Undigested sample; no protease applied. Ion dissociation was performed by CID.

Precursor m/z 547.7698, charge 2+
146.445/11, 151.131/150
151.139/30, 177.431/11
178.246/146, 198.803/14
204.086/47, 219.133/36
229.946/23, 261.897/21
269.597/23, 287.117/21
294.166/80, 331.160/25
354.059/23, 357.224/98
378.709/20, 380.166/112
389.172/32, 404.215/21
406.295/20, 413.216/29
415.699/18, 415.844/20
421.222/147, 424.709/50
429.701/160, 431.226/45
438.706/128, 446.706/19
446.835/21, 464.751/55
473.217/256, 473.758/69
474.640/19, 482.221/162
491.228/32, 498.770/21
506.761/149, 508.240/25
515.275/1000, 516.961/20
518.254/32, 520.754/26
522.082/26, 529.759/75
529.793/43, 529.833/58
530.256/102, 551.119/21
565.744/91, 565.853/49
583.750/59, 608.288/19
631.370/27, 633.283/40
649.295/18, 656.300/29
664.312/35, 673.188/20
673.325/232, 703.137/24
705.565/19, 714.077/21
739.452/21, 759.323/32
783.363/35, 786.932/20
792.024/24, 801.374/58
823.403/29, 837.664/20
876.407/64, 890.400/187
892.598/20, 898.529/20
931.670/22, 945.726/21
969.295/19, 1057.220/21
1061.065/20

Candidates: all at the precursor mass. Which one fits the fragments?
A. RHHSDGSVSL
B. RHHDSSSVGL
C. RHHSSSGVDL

Answer: A
Compare the matched b and y ions: 11 for A, 6 for B and 7 for C.

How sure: 99%
Interpreted peaks:
219.133	y2
294.166	b2
331.160	int GSVS
380.166	b7-18^2
389.172	b7^2
413.216	b3-18
429.701	b8-18^2
431.226	b3
438.706	b8^2
473.217	b9-18^2
482.221	b9^2
518.254	b4
633.283	b5
664.312	y7
759.323	b7-18
783.363	y8-18
801.374	y8
876.407	b8